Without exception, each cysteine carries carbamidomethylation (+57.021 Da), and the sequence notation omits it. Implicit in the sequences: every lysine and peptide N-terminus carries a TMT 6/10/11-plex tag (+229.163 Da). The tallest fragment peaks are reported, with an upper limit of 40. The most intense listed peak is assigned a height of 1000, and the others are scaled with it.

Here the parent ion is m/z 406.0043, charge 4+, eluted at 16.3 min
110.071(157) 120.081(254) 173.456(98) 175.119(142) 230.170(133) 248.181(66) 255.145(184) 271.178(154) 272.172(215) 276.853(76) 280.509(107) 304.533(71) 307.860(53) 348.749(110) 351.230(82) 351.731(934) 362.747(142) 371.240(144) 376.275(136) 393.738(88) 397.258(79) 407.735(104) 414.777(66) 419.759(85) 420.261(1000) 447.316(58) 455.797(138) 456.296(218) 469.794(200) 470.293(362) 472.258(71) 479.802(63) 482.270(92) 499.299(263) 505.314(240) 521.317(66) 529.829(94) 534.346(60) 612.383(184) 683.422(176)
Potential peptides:
* KDHVALQVPR (99%)
Precursor error: +0.2 ppm; Matched intensity: 60%; Bond coverage: 8 of 9; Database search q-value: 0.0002; Source protein: Protein chibby homolog 2 (CBY2, Q8NA61); Position in protein: 231-240; Protein's organism: Homo sapiens
Fragment annotation: imm(H) = 110.071, y1 = 175.119, tag ion = 230.170, y2-NH3 = 255.145, y2 = 272.172, b3 3+ = 280.509, b2 2+ = 351.731, y3 = 371.240, b3 2+ = 420.261, b4 2+ = 469.794, y4-NH3 = 482.270, y4 = 499.299, b5 2+ = 505.314, y5 = 612.383, y6 = 683.422

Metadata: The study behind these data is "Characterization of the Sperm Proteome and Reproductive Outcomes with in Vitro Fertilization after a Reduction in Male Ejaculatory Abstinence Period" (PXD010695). Sample origin: Homo sapiens. Enzymatic digestion was performed using trypsin. Acquired on Orbitrap Fusion with HCD.